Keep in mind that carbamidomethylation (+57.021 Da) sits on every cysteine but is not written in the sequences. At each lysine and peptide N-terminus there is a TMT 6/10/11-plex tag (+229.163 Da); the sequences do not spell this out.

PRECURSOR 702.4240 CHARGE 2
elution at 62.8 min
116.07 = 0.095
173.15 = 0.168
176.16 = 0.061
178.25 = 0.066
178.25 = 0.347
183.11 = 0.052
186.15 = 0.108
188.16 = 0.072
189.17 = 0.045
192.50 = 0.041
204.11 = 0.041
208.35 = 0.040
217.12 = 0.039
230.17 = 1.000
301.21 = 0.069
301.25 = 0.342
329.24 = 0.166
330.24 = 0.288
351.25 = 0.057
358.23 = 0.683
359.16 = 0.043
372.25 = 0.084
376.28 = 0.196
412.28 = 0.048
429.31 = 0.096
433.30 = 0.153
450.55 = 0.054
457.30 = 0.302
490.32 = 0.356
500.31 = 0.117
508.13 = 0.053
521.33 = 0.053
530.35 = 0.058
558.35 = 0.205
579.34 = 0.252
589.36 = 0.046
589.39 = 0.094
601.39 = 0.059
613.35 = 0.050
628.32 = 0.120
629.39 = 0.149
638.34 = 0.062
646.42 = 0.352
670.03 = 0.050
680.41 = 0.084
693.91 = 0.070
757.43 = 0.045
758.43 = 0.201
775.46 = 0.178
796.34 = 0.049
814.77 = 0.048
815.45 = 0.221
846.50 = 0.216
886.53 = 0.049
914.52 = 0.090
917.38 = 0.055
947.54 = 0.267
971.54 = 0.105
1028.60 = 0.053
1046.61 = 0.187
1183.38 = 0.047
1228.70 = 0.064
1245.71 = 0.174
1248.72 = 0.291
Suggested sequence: QVTAEGVGGK
Estimated confidence: confident, 99%
Mods: only the fixed ones
Chemical formula: C55[13C]8H108N14[15N]2O19
Monoisotopic mass: 1402.8186 Da
Error: +10.6 ppm
Bond coverage: 9 of 9
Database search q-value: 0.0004
From protein: LPXTG-motif cell wall anchor domain protein (Dhaf_4303, B8FUN8)
Species: Desulfitobacterium hafniense
Observed mass: 1402.833 Da
Ions assigned: 230.17 = tag ion; 330.24 = a1; 358.23 = b1; 359.16 = internal TAEG; 376.28 = y1; 429.31 = a2; 433.30 = y2; 457.30 = b2; 490.32 = y3; 530.35 = a3; 558.35 = b3; 589.39 = y4; 601.39 = a4; 629.39 = b4; 646.42 = y5; 693.91 = prec-NH3++; 758.43 = b5; 775.46 = y6; 815.45 = b6; 846.50 = y7; 886.53 = a7; 914.52 = b7; 947.54 = y8; 971.54 = b8; 1028.60 = y9-H2O; 1046.61 = y9

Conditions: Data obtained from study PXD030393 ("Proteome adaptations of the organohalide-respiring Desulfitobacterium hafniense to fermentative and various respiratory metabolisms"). Organism: Desulfitobacterium hafniense DCB-2. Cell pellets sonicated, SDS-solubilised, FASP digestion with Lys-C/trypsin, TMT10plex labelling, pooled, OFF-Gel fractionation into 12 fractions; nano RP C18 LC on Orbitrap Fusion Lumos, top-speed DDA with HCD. Sample details: strain: DCB-2; material: cells; extract: OFF-Gel peptide fraction; fraction: 06. Cleaved with trypsin. Instrument = Orbitrap Fusion Lumos; fragmentation = HCD.